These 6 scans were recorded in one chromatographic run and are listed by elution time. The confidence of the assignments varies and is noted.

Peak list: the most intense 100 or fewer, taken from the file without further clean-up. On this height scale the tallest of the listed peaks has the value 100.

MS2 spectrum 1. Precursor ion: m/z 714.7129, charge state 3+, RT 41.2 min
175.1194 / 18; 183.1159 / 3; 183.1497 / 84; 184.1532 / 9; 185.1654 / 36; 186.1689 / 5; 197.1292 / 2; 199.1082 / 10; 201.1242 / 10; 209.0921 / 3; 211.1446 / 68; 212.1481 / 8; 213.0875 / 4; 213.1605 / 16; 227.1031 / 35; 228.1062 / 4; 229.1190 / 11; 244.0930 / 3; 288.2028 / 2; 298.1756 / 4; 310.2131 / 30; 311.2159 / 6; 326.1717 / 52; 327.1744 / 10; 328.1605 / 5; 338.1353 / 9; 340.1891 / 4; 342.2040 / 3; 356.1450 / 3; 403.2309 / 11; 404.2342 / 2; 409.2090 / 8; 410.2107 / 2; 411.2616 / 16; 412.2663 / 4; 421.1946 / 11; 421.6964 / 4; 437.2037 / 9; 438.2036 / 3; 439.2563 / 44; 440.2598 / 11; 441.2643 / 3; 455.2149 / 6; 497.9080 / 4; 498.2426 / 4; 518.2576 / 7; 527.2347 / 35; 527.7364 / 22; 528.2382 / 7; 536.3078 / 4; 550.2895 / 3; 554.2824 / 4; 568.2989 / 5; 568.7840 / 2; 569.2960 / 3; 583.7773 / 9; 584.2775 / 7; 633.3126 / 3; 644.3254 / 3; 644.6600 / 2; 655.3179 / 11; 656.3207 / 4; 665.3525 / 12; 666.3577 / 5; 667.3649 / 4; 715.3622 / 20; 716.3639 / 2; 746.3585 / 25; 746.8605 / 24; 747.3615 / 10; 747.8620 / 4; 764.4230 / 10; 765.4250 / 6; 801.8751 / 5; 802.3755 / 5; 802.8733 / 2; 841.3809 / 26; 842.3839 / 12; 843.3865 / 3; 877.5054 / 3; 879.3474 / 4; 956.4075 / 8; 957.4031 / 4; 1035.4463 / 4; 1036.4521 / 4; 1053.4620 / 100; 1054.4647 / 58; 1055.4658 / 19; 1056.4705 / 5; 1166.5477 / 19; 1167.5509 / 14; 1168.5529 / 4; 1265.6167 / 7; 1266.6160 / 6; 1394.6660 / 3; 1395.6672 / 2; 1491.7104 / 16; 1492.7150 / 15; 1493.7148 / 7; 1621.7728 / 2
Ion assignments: -
Hits: none found
Neutral mass: 2141.117 Da

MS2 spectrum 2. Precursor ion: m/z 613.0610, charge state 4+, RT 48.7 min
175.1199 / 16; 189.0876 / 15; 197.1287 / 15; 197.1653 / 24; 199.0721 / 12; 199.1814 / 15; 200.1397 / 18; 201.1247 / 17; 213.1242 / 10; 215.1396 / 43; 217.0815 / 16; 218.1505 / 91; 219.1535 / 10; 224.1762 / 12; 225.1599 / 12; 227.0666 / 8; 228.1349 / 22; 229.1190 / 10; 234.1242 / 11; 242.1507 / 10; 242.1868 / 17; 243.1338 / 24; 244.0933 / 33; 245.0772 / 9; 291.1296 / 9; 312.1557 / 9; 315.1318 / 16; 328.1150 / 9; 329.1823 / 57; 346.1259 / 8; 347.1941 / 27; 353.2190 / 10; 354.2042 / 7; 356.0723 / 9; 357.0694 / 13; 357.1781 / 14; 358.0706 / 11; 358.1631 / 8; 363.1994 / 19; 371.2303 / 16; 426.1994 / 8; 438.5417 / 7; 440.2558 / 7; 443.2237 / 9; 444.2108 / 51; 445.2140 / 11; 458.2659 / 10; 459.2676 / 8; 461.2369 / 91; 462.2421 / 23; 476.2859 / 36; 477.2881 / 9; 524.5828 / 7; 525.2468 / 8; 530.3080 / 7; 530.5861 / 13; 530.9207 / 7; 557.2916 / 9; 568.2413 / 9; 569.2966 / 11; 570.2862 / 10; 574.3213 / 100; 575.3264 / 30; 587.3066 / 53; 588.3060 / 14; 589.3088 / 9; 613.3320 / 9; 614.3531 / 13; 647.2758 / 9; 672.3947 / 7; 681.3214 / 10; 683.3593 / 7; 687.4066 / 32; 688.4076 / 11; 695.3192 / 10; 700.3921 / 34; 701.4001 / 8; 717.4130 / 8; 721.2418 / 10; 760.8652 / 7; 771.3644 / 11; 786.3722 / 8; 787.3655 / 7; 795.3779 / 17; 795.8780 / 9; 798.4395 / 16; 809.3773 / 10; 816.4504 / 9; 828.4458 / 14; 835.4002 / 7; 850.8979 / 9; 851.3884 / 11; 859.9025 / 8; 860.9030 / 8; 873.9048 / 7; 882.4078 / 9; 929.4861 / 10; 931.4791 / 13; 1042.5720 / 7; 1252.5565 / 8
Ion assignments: y2 +AK (218.1505); y3 +E (347.1941); y4 +N (461.2369); y5 +L (574.3213); y6 +L (687.4066); y7 +E (816.4504); y8 +D (931.4791); y13 2+ (760.8652); b2 +KL (242.1868); b3 +E (371.2303); b4 +S (458.2659); b5 +E (587.3066); b6 +L (700.3921); b7 +Q (828.4458); b9 +TL (1042.5720); y2-H2O (200.1397); y2-NH3 (201.1247); y3-H2O (329.1823); y4-H2O (443.2237); y4-NH3 (444.2108); y5-NH3 (557.2916); y7-H2O (798.4395); y11-H2O (1252.5565); y12-H2O 2+ (695.3192); b2-H2O (224.1762); b2-NH3 (225.1599); b3-H2O (353.2190); b3-NH3 (354.2042); b4-H2O (440.2558); b5-H2O (569.2966); b6-NH3 (683.3593); a6 (672.3947); int(ES-CO) (189.0876); int(TL-H2O) (197.1287); int(ES-H2O) (199.0721); int(TL) (215.1396); int(ES) (217.0815); int(DE-H2O) (227.0666); int(LN) (228.1349); int(LD) (229.1190); int(LQ) (242.1507); int(LE) (243.1338); int(NE) (244.0933); int(DE) (245.0772); int(NEA) (315.1318); int(ESE-H2O) (328.1150); int(ESE) (346.1259); int(LNE) (357.1781); int(LDE) (358.1631); y2 M+1 (219.1535); y4-NH3 M+1 (445.2140); y4 M+1 (462.2421); y5 M+1 (575.3264); b5 M+1 (588.3060); b5 M+2 (589.3088); y6 M+1 (688.4076); b6 M+1 (701.4001)
Hits: {"KLESELQTLHSDLDELLNEAK with an aluminium ion in place of three protons (+23.958 Da); the site is not settled": 0.90}
Neutral mass: 2448.215 Da

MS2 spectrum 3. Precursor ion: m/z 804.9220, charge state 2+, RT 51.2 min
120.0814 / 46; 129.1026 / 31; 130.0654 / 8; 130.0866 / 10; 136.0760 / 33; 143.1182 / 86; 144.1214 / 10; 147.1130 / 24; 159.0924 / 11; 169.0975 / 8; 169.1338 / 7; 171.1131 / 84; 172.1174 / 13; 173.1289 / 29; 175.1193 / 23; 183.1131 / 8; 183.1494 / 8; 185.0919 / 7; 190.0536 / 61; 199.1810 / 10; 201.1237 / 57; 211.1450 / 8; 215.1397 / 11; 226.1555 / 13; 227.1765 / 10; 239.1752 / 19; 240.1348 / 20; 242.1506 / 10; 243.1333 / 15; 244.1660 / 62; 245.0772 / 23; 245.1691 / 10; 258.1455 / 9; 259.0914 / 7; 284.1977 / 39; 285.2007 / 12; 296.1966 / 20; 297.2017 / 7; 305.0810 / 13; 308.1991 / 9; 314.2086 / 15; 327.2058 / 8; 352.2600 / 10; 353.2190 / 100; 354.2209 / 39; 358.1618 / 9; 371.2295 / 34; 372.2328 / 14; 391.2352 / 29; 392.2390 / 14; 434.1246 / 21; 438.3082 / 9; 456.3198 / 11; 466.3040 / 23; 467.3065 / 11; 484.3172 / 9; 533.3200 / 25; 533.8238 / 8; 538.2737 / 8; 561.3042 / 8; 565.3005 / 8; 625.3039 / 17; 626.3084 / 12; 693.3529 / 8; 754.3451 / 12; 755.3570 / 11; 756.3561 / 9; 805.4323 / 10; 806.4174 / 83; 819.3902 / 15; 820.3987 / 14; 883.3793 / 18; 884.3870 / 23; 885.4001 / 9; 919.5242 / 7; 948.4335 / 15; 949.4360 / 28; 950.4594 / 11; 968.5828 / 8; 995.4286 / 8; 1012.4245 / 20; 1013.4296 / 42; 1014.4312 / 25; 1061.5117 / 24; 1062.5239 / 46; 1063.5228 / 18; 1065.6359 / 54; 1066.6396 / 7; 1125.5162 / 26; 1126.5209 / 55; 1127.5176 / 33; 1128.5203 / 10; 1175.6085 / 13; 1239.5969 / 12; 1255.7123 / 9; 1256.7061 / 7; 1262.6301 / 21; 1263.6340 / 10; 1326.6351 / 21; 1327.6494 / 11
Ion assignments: y1 +K (147.1130); y2 +P (244.1660); y3 +F (391.2352); y4 +M[Oxidation] (538.2737); y5 +S (625.3039); y6 +E (754.3451); y8 +EE (1012.4245); y9 +L (1125.5162); b2 +GI (171.1131); b3 +L (284.1977); b4 +S (371.2295); b5 +I (484.3172); y1-H2O (129.1026); y1-NH3 (130.0866); y2-H2O (226.1555); y5-CH4SO (561.3042); y7-CH4SO (819.3902); y8-CH4SO (948.4335); y9-CH4SO (1061.5117); b4-H2O (353.2190); b5-H2O (466.3040); a2 (143.1182); a5 (456.3198); int(ILS-H2O) (296.1966); int(ILS) (314.2086); immonium F (120.0814); a2 M+1 (144.1214); b2 M+1 (172.1174); y2 M+1 (245.1691); b3 M+1 (285.2007); int(ILS-H2O) M+1 (297.2017); b4-H2O M+1 (354.2209); b4 M+1 (372.2328); y3 M+1 (392.2390); b5-H2O M+1 (467.3065); y5 M+1 (626.3084); y7-CH4SO M+1 (820.3987)
Hits: {"GILSILEEESM[Oxidation]FPK": 0.99}
Mods: oxidation on M11
Matched intensity: 45%
Neutral mass: 1607.829 Da

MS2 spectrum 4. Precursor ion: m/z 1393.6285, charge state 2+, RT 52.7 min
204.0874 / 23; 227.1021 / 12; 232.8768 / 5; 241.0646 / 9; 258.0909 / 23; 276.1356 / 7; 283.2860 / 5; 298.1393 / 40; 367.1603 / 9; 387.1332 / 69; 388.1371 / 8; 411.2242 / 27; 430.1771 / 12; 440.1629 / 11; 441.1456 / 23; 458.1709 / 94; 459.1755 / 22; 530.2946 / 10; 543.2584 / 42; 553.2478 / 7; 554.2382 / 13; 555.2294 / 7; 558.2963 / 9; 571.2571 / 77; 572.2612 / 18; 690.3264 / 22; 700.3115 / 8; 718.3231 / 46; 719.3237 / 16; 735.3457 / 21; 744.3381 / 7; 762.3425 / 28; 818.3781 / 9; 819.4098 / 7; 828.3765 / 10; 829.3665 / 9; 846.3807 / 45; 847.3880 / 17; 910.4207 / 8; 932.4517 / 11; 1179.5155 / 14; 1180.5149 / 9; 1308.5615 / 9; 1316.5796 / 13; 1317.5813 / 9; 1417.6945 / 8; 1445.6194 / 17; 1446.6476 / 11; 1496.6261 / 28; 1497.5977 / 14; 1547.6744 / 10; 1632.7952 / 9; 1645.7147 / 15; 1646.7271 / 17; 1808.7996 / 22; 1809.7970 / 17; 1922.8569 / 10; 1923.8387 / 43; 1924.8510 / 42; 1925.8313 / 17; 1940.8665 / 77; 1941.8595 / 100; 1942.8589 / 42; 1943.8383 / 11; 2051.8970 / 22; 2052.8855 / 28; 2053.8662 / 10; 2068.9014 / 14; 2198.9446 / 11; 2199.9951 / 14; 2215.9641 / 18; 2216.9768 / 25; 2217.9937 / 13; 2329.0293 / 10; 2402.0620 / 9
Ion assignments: y6 (762.3425); y8 +GI (932.4517); y10 +SC[Carbamidomethyl] (1179.5155); y11 +E (1308.5615); y13 +GM (1496.6261); y17 (1940.8665); y18 +Q (2068.9014); y19 +F (2215.9641); y20 +L (2329.0293); b2 +C[Carbamidomethyl]P (258.0909); b3 +E (387.1332); b4 +A (458.1709); b5 +L (571.2571); b6 +F (718.3231); b7 +Q (846.3807); y6-H2O (744.3381); y17-H2O (1922.8569); y17-NH3 (1923.8387); y18-NH3 (2051.8970); y19-NH3 (2198.9446); b4-H2O (440.1629); b5-H2O (553.2478); b6-H2O (700.3115); b7-H2O (828.3765); b7-NH3 (829.3665); a4 (430.1771); a5 (543.2584); a6 (690.3264); int(PE) (227.1021); int(FQ) (276.1356); int(PEA) (298.1393); int(PEAL) (411.2242); int(PEALF) (558.2963); b3 M+1 (388.1371); b4 M+1 (459.1755); b5 M+1 (572.2612); b6 M+1 (719.3237); b7 M+1 (847.3880); y10 M+1 (1180.5149); y17-NH3 M+1 (1924.8510); y17 M+1 (1941.8595); y17 M+2 (1942.8589); y18-NH3 M+1 (2052.8855); y19 M+1 (2216.9768); y19 M+2 (2217.9937)
Hits: {"C[Carbamidomethyl]PEALFQPSFLGMESC[Carbamidomethyl]GIHETVYN": 0.90}
Mods: carbamidomethylation on C1 and carbamidomethylation on C16
Matched intensity: 76%
Neutral mass: 2785.242 Da

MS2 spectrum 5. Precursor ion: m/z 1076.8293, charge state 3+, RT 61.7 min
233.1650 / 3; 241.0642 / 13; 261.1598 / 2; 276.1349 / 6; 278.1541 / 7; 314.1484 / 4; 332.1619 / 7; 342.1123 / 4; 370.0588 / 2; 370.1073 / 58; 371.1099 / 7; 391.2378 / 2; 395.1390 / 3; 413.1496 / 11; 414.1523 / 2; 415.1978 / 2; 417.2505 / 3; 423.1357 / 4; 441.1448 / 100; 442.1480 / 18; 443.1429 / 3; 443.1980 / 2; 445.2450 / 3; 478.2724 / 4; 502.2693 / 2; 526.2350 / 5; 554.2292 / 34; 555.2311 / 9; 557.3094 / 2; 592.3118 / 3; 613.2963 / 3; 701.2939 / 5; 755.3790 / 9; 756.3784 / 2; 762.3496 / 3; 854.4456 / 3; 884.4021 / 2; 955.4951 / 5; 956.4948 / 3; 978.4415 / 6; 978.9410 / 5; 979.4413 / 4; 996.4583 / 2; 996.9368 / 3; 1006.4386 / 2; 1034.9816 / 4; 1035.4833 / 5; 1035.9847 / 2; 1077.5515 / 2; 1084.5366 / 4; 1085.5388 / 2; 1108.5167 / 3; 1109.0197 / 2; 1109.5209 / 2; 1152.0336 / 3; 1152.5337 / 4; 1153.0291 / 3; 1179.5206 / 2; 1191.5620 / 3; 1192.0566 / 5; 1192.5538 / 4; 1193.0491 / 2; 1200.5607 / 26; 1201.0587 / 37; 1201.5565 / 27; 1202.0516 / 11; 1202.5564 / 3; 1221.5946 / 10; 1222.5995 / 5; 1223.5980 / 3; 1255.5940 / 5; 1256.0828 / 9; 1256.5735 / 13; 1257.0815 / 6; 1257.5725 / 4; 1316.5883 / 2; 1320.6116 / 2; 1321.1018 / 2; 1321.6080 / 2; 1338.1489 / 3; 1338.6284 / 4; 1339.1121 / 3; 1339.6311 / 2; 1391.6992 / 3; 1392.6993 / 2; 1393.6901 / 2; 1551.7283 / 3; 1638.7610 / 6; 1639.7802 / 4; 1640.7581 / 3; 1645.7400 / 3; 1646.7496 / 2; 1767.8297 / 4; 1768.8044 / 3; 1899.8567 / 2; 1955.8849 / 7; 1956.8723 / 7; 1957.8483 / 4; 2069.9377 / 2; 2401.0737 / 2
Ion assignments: y2 +MK (278.1541); y3 +I (391.2378); y4 +S (478.2724); y5 +N (592.3118); y6 +Y (755.3790); y7 +V (854.4456); y8 +T (955.4951); y9 +E (1084.5366); y10 +H (1221.5946); y12 +GI (1391.6992); y13 +C[Carbamidomethyl] (1551.7283); y14 +S (1638.7610); y15 +E (1767.8297); y15 2+ (884.4021); y17 +GM (1955.8849); y17 2+ (978.4415); y18 2+ +L (1034.9816); y19 2+ +F (1108.5167); y20 2+ +S (1152.0336); y21 2+ +P (1200.5607); b2 +C[Pyro-carbamidomethyl]P (241.0642); b3 +E (370.1073); b4 +A (441.1448); b5 +L (554.2292); b6 +F (701.2939); y21-H2O 2+ (1191.5620); y22-NH3 2+ (1256.0828); b4-H2O (423.1357); b11-H2O (1255.5940); a3 (342.1123); a4 (413.1496); a5 (526.2350); int(LF-CO) (233.1650); int(LF) (261.1598); int(FQ) (276.1349); int(PSF-H2O) (314.1484); int(PSF) (332.1619); int(PSFL) (445.2450); int(PSFLG) (502.2693); b3 M+1 (371.1099); a4 M+1 (414.1523); b4 M+1 (442.1480); b5 M+1 (555.2311); y6 M+1 (756.3784); y8 M+1 (956.4948); y17 2+ M+1 (978.9410); y17 2+ M+2 (979.4413); y18 2+ M+1 (1035.4833); y18 2+ M+2 (1035.9847); y9 M+1 (1085.5388); y19 2+ M+1 (1109.0197); y19 2+ M+2 (1109.5209); y20 2+ M+1 (1152.5337); y20 2+ M+2 (1153.0291); y21-H2O 2+ M+1 (1192.0566); y21-H2O 2+ M+2 (1192.5538); y21-H2O 2+ M+3 (1193.0491); y21 2+ M+1 (1201.0587); y21 2+ M+2 (1201.5565); y21 2+ M+3 (1202.0516); y10 M+1 (1222.5995); y10 M+2 (1223.5980); y22-NH3 2+ M+1 (1256.5735); y22-NH3 2+ M+2 (1257.0815); y22-NH3 2+ M+3 (1257.5725); y12 M+1 (1392.6993); y17 M+1 (1956.8723)
Hits: {"C[Pyro-carbamidomethyl]PEALFQPSFLGMESC[Carbamidomethyl]GIHETVYNSIMK": 0.75}
Neutral mass: 3227.466 Da

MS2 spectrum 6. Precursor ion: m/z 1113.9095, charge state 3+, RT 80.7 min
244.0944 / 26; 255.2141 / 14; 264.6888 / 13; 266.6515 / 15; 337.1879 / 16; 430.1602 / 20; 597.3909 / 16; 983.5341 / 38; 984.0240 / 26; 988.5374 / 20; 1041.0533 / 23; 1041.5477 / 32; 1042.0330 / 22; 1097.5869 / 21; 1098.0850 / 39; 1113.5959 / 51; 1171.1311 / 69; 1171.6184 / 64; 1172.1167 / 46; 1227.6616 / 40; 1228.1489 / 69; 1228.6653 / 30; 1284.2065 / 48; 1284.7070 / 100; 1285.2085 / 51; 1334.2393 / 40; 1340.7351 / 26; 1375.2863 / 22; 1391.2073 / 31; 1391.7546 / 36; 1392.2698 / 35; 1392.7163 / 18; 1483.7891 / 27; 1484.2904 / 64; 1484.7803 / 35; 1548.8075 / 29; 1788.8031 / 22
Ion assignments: -
Hits: no peptide assigned
Neutral mass: 3338.707 Da

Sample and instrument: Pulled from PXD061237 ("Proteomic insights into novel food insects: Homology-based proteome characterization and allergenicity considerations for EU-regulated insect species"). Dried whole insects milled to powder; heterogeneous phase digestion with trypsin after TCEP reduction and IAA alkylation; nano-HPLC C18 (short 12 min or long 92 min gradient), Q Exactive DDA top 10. Sample conditions: material: dried whole insect powder. Enzymatic digestion was performed using trypsin. Instrument = Q Exactive HF.